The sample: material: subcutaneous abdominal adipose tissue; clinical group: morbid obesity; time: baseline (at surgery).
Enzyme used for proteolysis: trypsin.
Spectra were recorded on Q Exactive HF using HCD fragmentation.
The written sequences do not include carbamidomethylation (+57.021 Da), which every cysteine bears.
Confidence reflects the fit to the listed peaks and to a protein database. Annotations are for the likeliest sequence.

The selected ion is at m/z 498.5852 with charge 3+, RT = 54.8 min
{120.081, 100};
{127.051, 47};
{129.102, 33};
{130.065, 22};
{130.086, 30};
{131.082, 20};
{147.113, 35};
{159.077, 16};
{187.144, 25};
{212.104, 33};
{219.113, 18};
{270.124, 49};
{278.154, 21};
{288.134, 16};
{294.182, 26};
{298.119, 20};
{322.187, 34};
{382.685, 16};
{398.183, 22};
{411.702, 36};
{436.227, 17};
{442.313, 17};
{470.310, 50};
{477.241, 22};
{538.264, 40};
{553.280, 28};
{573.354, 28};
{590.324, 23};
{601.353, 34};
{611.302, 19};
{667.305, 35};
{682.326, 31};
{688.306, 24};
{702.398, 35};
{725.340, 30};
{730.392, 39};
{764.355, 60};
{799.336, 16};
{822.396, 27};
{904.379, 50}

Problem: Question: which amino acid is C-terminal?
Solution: R (arginine).

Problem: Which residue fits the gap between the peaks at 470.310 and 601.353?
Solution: The separation is 131.043, consistent with methionine (M) at residue mass 131.040.

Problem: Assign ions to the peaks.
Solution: 322.19 -> y2, 538.26 -> y4, 667.31 -> y5, 764.36 -> y6, 382.69 -> y6^2, 470.31 -> b4, 601.35 -> b5, 730.39 -> b6, 442.31 -> a4, 573.35 -> a5, 702.40 -> a6, 120.08 -> immonium F

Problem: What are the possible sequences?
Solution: RLSLMEPESEFR (confidence 0.99)

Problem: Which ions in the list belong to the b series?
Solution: b4, b5 and b6.